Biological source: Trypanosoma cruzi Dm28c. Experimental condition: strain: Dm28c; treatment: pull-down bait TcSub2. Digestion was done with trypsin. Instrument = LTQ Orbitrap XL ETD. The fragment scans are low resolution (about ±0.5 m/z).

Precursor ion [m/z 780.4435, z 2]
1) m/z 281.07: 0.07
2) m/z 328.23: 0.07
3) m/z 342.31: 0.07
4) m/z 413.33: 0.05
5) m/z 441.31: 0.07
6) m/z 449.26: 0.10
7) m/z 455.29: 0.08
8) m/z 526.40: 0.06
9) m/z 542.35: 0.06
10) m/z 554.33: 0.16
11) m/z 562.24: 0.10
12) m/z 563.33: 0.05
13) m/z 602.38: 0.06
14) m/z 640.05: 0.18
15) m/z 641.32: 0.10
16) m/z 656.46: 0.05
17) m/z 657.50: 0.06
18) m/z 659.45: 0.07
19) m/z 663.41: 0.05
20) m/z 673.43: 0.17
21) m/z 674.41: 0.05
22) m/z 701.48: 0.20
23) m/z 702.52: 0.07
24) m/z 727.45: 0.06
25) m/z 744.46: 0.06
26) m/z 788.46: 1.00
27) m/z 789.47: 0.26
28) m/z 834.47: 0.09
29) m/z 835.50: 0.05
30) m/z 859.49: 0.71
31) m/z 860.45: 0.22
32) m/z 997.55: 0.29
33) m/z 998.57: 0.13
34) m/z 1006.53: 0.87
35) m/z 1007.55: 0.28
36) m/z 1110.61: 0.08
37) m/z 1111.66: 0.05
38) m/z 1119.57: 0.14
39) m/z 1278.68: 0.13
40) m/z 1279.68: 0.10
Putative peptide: LVDLLFAPQSSLTR
Assignment confidence: 0.99
Chemical formula: C71H118N18O21 | Theoretical neutral mass: 1558.8719 Da | Precursor mass error: +0.4 ppm | Intensity explained: 75% | Measured neutral mass: 1558.872 Da | Order not fixed by the main ion series: L1-D3, P8-Q9, S10-R14
Peaks accounted for: 788.46 is y7; 1006.53 is y9; 859.49 is y8; 997.55 is b9; 1007.55 is y9 13C; 789.47 is y7 13C; 860.45 is y8 13C; 701.48 is b6; 673.43 is a6; 554.33 is b5; 1119.57 is y10; 998.57 is b9 13C; 441.31 is b4; 328.23 is b3; 702.52 is b6 13C; 744.46 is a7; 526.40 is a5; 563.33 is y5; 413.33 is a4